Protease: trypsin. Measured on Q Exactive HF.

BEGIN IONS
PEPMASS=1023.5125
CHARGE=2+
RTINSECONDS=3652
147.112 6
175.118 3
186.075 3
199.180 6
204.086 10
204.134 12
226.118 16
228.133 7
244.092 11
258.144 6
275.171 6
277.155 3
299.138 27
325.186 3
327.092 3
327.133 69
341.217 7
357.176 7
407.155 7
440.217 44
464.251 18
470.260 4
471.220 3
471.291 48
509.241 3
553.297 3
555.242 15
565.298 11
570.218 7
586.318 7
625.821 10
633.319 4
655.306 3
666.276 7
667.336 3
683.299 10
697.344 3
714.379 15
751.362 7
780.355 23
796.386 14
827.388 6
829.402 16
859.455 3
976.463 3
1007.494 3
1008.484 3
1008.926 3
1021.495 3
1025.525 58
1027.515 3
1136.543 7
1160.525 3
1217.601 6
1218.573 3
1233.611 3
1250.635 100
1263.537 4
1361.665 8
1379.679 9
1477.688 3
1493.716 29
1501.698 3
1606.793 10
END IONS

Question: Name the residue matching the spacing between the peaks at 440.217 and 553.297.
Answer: The peaks are 113.080 apart, matching leucine or isoleucine (L/I) with residue mass 113.084.

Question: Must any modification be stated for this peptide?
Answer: Nope.

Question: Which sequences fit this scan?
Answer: YYIINEPQPVDQDPVQK - 99%

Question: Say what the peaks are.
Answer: y1+ 147.112, int PQ 226.118, int IN 228.133, int NE 244.092, y2-NH3+ 258.144, y2+ 275.171, int YI 277.155, a2+ 299.138, int QPV 325.186, b2+ 327.133, int IIN 341.217, int INE 357.176, b3+ 440.217, int IINE 470.260, y4+ 471.291, b4+ 553.297, int PVDQD 555.242, y5+ 586.318, y11++ 625.821, y6-NH3+ 697.344, y6+ 714.379, b6+ 796.386, y7+ 829.402, b8+ 1021.495, y9+ 1025.525, y11-NH3+ 1233.611, y11+ 1250.635, y12-H2O+ 1361.665, y12+ 1379.679, y13+ 1493.716, y14+ 1606.793

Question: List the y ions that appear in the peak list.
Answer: y1, y2, y4, y5, y6, y7, y9, y11, y12, y13 and y14.

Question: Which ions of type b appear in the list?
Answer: b2, b3, b4, b6 and b8.

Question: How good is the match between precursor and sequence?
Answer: m/z (calc) = 1023.5126; error = -0.1 ppm.

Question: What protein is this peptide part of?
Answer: VOC domain-containing protein (100120111, A0A7M7GCU7), residues 124 to 140.